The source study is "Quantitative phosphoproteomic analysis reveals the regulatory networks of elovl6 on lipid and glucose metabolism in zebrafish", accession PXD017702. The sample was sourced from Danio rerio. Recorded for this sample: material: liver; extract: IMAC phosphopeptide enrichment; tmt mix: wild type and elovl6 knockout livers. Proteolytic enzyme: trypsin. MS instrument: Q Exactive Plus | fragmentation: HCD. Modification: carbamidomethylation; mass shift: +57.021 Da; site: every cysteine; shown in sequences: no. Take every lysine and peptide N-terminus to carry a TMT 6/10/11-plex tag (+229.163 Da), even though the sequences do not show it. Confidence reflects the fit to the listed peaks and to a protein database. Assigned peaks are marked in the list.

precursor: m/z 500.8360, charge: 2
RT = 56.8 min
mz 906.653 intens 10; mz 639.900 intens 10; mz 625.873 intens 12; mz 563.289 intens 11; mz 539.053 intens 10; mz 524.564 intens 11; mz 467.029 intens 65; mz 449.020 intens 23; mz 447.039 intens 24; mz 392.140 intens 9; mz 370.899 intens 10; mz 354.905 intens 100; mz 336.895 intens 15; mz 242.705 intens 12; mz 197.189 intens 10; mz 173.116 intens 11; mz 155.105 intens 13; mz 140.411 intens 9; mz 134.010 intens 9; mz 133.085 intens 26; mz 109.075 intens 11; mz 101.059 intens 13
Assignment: unidentified